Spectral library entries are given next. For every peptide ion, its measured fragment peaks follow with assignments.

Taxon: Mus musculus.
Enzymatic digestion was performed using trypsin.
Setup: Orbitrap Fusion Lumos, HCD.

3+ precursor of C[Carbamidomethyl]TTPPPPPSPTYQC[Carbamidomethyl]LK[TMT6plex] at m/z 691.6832
x=133.043 y=14 = a1;
x=136.076 y=50 = imm(Y);
x=171.113 y=15;
x=175.119 y=15;
x=178.205 y=23;
x=181.097 y=22;
x=185.092 y=13;
x=195.113 y=13;
x=199.108 y=12;
x=230.170 y=68 = tag ion;
x=240.098 y=9;
x=244.075 y=13 = b2-H2O;
x=262.086 y=13 = b2;
x=282.145 y=16 = int(PPS);
x=286.151 y=9;
x=303.178 y=32;
x=345.123 y=21 = b3-H2O;
x=375.292 y=10;
x=376.276 y=96 = y1;
x=379.198 y=15 = int(PPPS);
x=416.160 y=14;
x=457.288 y=15;
x=476.250 y=10 = int(PPPPS);
x=486.324 y=91;
x=489.360 y=62 = y2;
x=503.257 y=52;
x=555.292 y=9;
x=557.239 y=20 = b5;
x=571.413 y=11;
x=573.303 y=17 = int(PPPPPS);
x=599.408 y=34;
x=618.283 y=11;
x=621.349 y=12;
x=641.882 y=12;
x=649.390 y=100 = y3;
x=668.429 y=12;
x=686.440 y=20;
x=701.874 y=9;
x=705.316 y=62;
x=710.380 y=15 = y10 2+;
x=710.880 y=36;
x=760.423 y=23 = y4-NH3;
x=777.449 y=42 = y4;
x=800.483 y=66;
x=807.934 y=9;
x=818.400 y=32;
x=885.571 y=13;
x=905.432 y=62;
x=913.567 y=26;
x=940.513 y=22 = y5;
x=1015.479 y=16;
x=1016.465 y=23;
x=1033.490 y=55;
x=1041.625 y=12;
x=1042.560 y=10;
x=1138.612 y=17 = y7;
x=1139.614 y=23 = y7 isotope;
x=1143.539 y=9;
x=1144.524 y=18;
x=1161.549 y=28;
x=1225.646 y=17 = y8;
x=1322.696 y=9 = y9;
x=1323.700 y=12 = y9 isotope;
x=1420.751 y=14
ID confidence: firm

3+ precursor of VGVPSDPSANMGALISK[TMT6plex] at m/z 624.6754
x=157.097 y=3 = b2;
x=167.081 y=2 = int(PS-H2O);
x=178.199 y=3;
x=178.206 y=3;
x=185.092 y=2 = int(PS);
x=199.180 y=4 = int(LI-CO);
x=211.144 y=2;
x=227.175 y=1 = int(LI);
x=230.170 y=9 = tag ion;
x=238.118 y=2 = int(PSA-H2O);
x=246.090 y=2 = int(NM);
x=256.129 y=1 = int(PSA);
x=256.165 y=2 = b3;
x=260.106 y=1 = int(MGA);
x=282.108 y=5 = int(PSD-H2O);
x=300.119 y=11 = int(PSD);
x=303.112 y=1 = int(NMG);
x=353.146 y=2;
x=370.172 y=5 = int(PSAN);
x=376.276 y=24 = y1;
x=425.214 y=1;
x=429.176 y=2;
x=462.305 y=2;
x=463.308 y=100 = y2;
x=466.193 y=2;
x=484.204 y=2 = int(PSDPS);
x=501.213 y=4 = int(PSANM);
x=537.230 y=2;
x=541.207 y=2;
x=555.241 y=3 = int(PSDPSA);
x=555.277 y=3 = b6;
x=558.234 y=2 = int(PSANMG);
x=558.381 y=2 = y3-H2O;
x=575.389 y=1;
x=576.392 y=47 = y3;
x=612.244 y=3;
x=629.270 y=3;
x=651.273 y=2;
x=652.257 y=2;
x=669.284 y=12;
x=689.475 y=13 = y4;
x=695.299 y=1;
x=739.361 y=1 = b8;
x=760.512 y=4 = y5;
x=783.296 y=2;
x=800.323 y=4;
x=810.398 y=3 = b9;
x=817.534 y=10 = y6;
x=839.335 y=1;
x=840.318 y=4;
x=857.345 y=6;
x=900.388 y=2;
x=906.430 y=1 = b10-H2O;
x=907.414 y=3 = b10-NH3;
x=910.370 y=2;
x=911.356 y=4;
x=924.441 y=11 = b10;
x=928.382 y=7;
x=948.574 y=2 = y7;
x=1041.466 y=2;
x=1062.617 y=2 = y8;
x=1084.474 y=1;
x=1112.503 y=3 = b12;
x=1183.538 y=4 = b13
ID confidence: firm